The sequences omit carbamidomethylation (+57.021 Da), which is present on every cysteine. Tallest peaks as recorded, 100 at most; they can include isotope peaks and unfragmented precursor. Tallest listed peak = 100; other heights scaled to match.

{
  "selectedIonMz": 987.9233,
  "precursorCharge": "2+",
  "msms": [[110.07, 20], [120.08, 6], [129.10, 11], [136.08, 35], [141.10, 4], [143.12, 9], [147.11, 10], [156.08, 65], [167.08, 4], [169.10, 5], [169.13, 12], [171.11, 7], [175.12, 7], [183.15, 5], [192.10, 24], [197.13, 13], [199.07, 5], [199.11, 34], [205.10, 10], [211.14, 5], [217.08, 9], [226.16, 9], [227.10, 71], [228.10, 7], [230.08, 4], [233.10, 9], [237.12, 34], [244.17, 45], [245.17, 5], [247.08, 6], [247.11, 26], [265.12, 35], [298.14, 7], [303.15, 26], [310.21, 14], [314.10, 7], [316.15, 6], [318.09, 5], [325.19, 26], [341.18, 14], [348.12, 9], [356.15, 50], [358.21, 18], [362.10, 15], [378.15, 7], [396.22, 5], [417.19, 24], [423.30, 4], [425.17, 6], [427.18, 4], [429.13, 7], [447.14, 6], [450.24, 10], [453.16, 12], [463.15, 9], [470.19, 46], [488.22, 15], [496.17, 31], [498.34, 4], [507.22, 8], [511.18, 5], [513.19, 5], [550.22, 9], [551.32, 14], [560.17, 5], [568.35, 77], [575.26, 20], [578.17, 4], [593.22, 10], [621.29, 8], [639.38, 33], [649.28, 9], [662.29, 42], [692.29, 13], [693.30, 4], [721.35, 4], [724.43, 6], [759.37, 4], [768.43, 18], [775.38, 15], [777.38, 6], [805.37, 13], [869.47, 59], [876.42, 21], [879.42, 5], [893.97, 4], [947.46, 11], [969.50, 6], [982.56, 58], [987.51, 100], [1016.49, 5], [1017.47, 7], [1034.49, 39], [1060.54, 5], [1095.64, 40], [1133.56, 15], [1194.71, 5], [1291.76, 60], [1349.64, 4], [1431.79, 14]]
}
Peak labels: {"156.08": "y1", "303.15": "y2", "417.19": "y3", "488.22": "y4", "575.26": "y5", "662.29": "y6", "775.38": "y7", "876.42": "y8", "947.46": "y9", "1034.49": "y10", "1133.56": "y11", "1349.64": "y13", "265.12": "b2", "511.18": "b4", "1017.47": "y10-NH3", "247.11": "b2-H2O", "378.15": "b3-H2O", "237.12": "a2", "298.14": "internal SEV-H2O", "316.15": "internal SEV", "318.09": "internal DDS", "348.12": "internal TMD", "362.10": "internal MDD", "447.14": "internal DDSE", "463.15": "internal TMDD", "110.07": "imm H", "120.08": "imm F", "136.08": "imm Y"}
What it could be:
* YTMDDSEVSATLSSANFH (confidence 99%)
Chemical formula: C83H123N21O33S; Error: +0.4 ppm; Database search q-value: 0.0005; From protein: Mitochondrial import receptor subunit TOM40 homolog 1 (LOC118280699, A0A2H1WBQ1); Location: 208-225; Organism: Spodoptera frugiperda; Termini: one end was not made by the enzyme

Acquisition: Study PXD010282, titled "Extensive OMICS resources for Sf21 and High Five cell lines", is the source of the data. Species listed for the study: Spodoptera frugiperda and Trichoplusia ni. Proteins were subjected to digestion with trypsin. Fragment peaks have been charge-reduced to 1+ wherever their charge could be determined.